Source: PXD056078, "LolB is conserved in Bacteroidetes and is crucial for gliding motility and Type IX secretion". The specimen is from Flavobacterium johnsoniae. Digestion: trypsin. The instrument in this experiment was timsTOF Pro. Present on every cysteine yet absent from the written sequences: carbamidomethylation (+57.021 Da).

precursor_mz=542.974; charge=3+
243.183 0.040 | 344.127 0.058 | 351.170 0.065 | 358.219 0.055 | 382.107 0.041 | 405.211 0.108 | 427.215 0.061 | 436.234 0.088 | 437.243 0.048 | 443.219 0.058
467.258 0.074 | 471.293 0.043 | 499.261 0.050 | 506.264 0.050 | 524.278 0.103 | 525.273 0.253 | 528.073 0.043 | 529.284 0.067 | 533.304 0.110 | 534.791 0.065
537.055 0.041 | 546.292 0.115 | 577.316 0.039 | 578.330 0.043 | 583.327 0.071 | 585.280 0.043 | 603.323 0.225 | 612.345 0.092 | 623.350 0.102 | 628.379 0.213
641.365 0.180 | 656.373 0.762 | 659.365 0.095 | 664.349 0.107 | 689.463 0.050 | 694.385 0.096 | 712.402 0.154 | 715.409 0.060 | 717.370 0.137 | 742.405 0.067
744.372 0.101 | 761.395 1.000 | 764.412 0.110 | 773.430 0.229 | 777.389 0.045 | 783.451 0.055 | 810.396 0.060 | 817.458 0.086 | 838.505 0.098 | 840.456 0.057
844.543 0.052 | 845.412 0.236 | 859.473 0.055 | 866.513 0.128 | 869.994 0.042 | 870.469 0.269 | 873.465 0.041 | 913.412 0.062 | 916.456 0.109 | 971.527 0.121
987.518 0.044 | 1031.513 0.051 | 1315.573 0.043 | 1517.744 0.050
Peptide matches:
1. RGEVTIPIPMKTER: 0.90
Share of listed intensity explained: 40%
Assigned peaks:
243.183 0.040 ? | 344.127 0.058 ? | 351.170 0.065 ? | 358.219 0.055 ? | 382.107 0.041 ? | 405.211 0.108 y3 | 427.215 0.061 ? | 436.234 0.088 ? | 437.243 0.048 ? | 443.219 0.058 ?
467.258 0.074 ? | 471.293 0.043 ? | 499.261 0.050 ? | 506.264 0.050 ? | 524.278 0.103 ? | 525.273 0.253 b5-H2O | 528.073 0.043 ? | 529.284 0.067 ? | 533.304 0.110 y4 | 534.791 0.065 ?
537.055 0.041 ? | 546.292 0.115 ? | 577.316 0.039 ? | 578.330 0.043 ? | 583.327 0.071 ? | 585.280 0.043 ? | 603.323 0.225 ? | 612.345 0.092 ? | 623.350 0.102 ? | 628.379 0.213 a6
641.365 0.180 ? | 656.373 0.762 b6 | 659.365 0.095 ? | 664.349 0.107 y5 | 689.463 0.050 ? | 694.385 0.096 ? | 712.402 0.154 ? | 715.409 0.060 ? | 717.370 0.137 ? | 742.405 0.067 ?
744.372 0.101 y6-NH3 | 761.395 1.000 y6 | 764.412 0.110 ? | 773.430 0.229 ? | 777.389 0.045 ? | 783.451 0.055 ? | 810.396 0.060 ? | 817.458 0.086 ? | 838.505 0.098 ? | 840.456 0.057 ?
844.543 0.052 ? | 845.412 0.236 ? | 859.473 0.055 ? | 866.513 0.128 b8 | 869.994 0.042 ? | 870.469 0.269 ? | 873.465 0.041 ? | 913.412 0.062 ? | 916.456 0.109 ? | 971.527 0.121 y8
987.518 0.044 ? | 1031.513 0.051 ? | 1315.573 0.043 ? | 1517.744 0.050 ?